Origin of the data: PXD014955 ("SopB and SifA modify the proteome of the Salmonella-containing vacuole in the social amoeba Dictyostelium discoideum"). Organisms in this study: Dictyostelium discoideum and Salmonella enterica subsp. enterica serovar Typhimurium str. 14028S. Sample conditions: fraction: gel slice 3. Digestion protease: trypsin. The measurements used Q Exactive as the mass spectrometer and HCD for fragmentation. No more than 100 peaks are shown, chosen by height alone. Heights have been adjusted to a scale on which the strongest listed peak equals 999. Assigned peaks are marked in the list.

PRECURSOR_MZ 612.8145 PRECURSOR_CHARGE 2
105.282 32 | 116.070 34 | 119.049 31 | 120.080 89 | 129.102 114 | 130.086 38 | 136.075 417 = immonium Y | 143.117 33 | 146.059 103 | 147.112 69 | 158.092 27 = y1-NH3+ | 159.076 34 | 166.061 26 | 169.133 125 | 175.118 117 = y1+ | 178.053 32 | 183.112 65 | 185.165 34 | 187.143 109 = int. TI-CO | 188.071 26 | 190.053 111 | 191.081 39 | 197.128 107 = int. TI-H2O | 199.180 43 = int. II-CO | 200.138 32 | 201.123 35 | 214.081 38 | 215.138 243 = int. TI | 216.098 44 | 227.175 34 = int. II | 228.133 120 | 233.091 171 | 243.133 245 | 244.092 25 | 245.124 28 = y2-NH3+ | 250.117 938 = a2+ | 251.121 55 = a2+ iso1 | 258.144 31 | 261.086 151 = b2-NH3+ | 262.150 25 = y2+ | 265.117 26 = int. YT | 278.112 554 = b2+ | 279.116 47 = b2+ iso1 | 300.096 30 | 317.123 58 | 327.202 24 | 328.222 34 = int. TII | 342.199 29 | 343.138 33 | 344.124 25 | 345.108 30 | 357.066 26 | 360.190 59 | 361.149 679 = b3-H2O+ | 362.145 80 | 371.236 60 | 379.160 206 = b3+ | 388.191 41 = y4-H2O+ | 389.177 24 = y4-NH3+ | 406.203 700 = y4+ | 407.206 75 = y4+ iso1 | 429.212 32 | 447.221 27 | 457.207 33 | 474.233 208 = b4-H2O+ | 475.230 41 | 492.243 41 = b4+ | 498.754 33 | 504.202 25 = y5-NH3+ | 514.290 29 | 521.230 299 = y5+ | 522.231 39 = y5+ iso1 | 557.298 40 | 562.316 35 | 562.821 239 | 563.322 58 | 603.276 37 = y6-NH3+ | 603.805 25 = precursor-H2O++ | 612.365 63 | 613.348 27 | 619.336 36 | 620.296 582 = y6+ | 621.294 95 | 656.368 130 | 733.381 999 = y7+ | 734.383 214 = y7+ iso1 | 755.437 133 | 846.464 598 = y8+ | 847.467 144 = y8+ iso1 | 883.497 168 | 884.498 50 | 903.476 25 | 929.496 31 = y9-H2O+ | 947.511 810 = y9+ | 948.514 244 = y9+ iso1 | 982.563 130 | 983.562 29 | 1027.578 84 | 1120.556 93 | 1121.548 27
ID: NYTIIVDGSSR (almost certain, 99%)
Molecular formula: C52H85N15O19
Precursor error: -0.1 ppm
Intensity explained: 70%
Cleavages seen: 8 of 10
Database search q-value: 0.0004
Order taken from the database: N1-Y2, G8-S9